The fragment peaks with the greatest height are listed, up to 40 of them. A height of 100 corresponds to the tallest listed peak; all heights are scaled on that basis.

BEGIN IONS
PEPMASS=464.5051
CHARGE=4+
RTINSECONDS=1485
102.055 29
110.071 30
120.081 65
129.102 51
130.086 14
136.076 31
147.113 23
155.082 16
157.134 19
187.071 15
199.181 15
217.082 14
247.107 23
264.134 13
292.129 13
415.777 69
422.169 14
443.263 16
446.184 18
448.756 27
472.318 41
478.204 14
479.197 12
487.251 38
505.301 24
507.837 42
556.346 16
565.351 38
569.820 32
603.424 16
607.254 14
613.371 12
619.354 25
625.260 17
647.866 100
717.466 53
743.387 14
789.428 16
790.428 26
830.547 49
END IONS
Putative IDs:
- QYFGETDAIINSKIKK: near certain, 99%
Formula: C84H135N21O26 | Calculated monoisotopic mass: 1853.9887 Da | Bonds covered: 9 of 15 | From protein: Triosephosphate isomerase (tpiA, B2UP29) | Protein positions: 103-118 | Order not shown by the fragments: Q1-Y2, F3-E5, S12-K15
Assignments:
immonium E	102.055
immonium F	120.081
y1-H2O	129.102
y1-NH3	130.086
immonium Y	136.076
y1	147.113
int. GE	187.071
int. TD	217.082
a2	264.134
b2	292.129
y7^2	415.777
b3-NH3	422.169
int. INSK	443.263
y8^2	472.318
b4-H2O	478.204
b4-NH3	479.197
y9^2	507.837
y10-H2O^2	556.346
y10^2	565.351
y5	603.424
b5-H2O	607.254
b5	625.260
y6	717.466
y7	830.547

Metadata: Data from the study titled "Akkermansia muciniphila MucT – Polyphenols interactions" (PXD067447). Sample source (organism): Akkermansia muciniphila ATCC BAA-835. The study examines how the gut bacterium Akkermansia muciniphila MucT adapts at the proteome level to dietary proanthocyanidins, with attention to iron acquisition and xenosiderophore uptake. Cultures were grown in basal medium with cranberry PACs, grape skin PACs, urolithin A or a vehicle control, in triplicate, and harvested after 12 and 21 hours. Conditions of this sample: strain: MucT (ATCC BAA-835); material: cells; medium: basal medium; treatment: vehicle control; time: 12 h. Cleaved with trypsin. Recorded with HCD fragmentation (instrument: Orbitrap Exploris 480).